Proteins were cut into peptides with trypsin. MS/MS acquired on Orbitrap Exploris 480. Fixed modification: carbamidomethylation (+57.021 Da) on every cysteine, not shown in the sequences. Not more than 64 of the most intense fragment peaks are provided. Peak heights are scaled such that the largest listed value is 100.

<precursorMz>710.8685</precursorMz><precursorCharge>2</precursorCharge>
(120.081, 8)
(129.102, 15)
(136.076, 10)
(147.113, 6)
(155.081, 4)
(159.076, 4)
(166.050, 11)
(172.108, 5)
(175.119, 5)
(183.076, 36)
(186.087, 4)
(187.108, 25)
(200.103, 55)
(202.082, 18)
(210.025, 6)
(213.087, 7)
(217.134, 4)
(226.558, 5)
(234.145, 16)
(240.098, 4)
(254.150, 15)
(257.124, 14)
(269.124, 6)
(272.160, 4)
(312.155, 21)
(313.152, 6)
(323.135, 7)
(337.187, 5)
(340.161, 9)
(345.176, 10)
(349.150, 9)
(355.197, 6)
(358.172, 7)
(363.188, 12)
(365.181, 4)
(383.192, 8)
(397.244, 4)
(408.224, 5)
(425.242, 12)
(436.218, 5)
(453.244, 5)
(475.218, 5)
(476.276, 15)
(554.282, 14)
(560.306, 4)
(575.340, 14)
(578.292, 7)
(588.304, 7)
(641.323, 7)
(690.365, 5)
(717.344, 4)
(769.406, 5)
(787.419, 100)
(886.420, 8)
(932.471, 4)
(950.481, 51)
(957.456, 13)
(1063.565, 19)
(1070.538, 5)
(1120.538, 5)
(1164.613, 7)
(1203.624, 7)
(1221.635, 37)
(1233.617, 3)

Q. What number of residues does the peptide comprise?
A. Residues: 13.

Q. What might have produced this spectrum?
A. AQGTLYPDVIESK
Reliability: almost certain, 99%

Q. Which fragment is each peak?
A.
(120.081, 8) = ?
(129.102, 15) = y1-H2O
(136.076, 10) = Y immonium
(147.113, 6) = y1
(155.081, 4) = ?
(159.076, 4) = int GT
(166.050, 11) = ?
(172.108, 5) = a2
(175.119, 5) = ?
(183.076, 36) = b2-NH3
(186.087, 4) = int QG
(187.108, 25) = ?
(200.103, 55) = b2
(202.082, 18) = ?
(210.025, 6) = ?
(213.087, 7) = int PD
(217.134, 4) = ?
(226.558, 5) = ?
(234.145, 16) = y2
(240.098, 4) = b3-NH3
(254.150, 15) = int GTL-H2O
(257.124, 14) = b3
(269.124, 6) = ?
(272.160, 4) = int GTL
(312.155, 21) = int PDV
(313.152, 6) = ?
(323.135, 7) = ?
(337.187, 5) = ?
(340.161, 9) = b4-H2O
(345.176, 10) = y3-H2O
(349.150, 9) = ?
(355.197, 6) = ?
(358.172, 7) = b4
(363.188, 12) = y3
(365.181, 4) = ?
(383.192, 8) = ?
(397.244, 4) = ?
(408.224, 5) = ?
(425.242, 12) = int PDVI
(436.218, 5) = ?
(453.244, 5) = b5-H2O
(475.218, 5) = int YPDV
(476.276, 15) = y4
(554.282, 14) = int PDVIE
(560.306, 4) = ?
(575.340, 14) = y5
(578.292, 7) = ?
(588.304, 7) = ?
(641.323, 7) = ?
(690.365, 5) = y6
(717.344, 4) = ?
(769.406, 5) = y7-H2O
(787.419, 100) = y7
(886.420, 8) = ?
(932.471, 4) = y8-H2O
(950.481, 51) = y8
(957.456, 13) = ?
(1063.565, 19) = y9
(1070.538, 5) = ?
(1120.538, 5) = ?
(1164.613, 7) = y10
(1203.624, 7) = y11-H2O
(1221.635, 37) = y11
(1233.617, 3) = ?

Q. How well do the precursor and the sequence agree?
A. theoretical_mz=710.8696; error=-1.5 ppm.

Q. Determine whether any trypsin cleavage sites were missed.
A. No missed cleavages.

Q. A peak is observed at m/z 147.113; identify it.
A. The ion at m/z 147.113 is y1, corresponding to the last residue (K), charge 1+.